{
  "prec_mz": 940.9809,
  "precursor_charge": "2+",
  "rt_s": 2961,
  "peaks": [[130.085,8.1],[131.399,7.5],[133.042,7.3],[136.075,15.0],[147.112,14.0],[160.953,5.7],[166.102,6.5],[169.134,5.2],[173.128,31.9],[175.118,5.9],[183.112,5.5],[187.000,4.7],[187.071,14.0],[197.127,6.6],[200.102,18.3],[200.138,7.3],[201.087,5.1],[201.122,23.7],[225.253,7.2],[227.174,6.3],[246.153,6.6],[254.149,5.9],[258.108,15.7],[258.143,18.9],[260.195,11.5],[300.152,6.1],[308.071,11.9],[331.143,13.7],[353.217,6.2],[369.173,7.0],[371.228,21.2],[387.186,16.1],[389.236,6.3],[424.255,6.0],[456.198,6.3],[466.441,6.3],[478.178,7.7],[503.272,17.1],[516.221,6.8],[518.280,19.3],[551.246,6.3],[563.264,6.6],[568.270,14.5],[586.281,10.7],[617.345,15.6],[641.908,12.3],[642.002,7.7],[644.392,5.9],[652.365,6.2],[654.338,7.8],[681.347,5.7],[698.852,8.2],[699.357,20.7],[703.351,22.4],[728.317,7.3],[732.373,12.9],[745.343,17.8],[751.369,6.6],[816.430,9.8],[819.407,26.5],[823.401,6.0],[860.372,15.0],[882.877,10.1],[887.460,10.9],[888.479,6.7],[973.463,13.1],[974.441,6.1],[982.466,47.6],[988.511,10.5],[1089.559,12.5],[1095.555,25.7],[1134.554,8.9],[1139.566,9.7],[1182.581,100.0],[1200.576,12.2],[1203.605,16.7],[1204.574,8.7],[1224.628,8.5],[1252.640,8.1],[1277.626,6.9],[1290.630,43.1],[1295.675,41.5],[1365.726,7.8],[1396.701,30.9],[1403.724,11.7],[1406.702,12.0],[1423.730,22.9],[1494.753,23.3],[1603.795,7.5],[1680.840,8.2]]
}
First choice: SLGEAQLSLYSDVEELK, probability 0.99
Calculated mass: 1879.9415 Da
Precursor error: +3.1 ppm
Bond coverage: 15 of 16
Measured neutral mass: 1879.947 Da
Order taken from the database: S1-L2
Peak annotations: y1-NH3 130.085, imm Y 136.075, y1 147.112, a2 173.128, b2-H2O 183.112, internal-GE 187.071, internal-AQ 200.102, internal-EA 201.087, b2 201.122, internal-GEA 258.108, b3 258.143, y2 260.195, internal-LGE 300.152, b4-H2O 369.173, y3-H2O 371.228, b4 387.186, y3 389.236, y4 518.280, b6-H2O 568.270, b6 586.281, y5 617.345, b7-H2O 681.347, b7 699.357, y12-H2O++ 703.351, y6 732.373, y7 819.407, y8 982.466, y9 1095.555, y10 1182.581, y11 1295.675, y12-NH3 1406.702, y12 1423.730, y13 1494.753, y15 1680.840

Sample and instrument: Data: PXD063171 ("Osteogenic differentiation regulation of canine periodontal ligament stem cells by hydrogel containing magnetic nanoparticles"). The sample was sourced from Canis lupus lupus. Sample conditions: material: periodontal ligament stem cells. Enzymatic digestion was performed using trypsin. MS/MS acquired on Q Exactive.